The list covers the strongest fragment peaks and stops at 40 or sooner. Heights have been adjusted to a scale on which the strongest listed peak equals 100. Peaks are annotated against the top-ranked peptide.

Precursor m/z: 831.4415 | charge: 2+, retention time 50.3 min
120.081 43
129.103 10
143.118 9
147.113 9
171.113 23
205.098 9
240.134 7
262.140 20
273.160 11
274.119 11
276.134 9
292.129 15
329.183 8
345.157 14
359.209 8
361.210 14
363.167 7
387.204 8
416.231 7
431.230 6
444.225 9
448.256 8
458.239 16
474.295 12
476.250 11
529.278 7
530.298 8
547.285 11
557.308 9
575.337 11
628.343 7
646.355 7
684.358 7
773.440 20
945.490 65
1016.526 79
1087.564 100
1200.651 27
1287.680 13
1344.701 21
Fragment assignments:
| m/z | ion |
|---|---|
| 444.225 | y4-H2O |
| 945.490 | b9 |
| 1087.564 | y10 |
| 1200.651 | b11 |
| 1287.680 | b12 |
Candidate: RISAM[Oxidation]AVAERVSAER, probability 90%
Modified residues: oxidation on M5 | Elemental formula: C67H120N24O23S | Mass error: +0.3 ppm | Bonds covered: 4 of 14 | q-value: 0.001 | Protein: RNA helicase (At1g48650_0, A0A317YBU9) | Protein positions: 342-356 | Species: Zea mays | Neutral mass: 1660.868 Da | Residues the ladder does not order: R1-M5, A6-E9, R10-V11, A13-R15

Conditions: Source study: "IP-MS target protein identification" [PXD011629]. Experimental condition: material: SDS-PAGE gel band of immunoprecipitate; treatment: immunoprecipitation with monoclonal antibody; extract: antibody pull-down, in-gel digest. Digestion protease: trypsin. These are HCD spectra.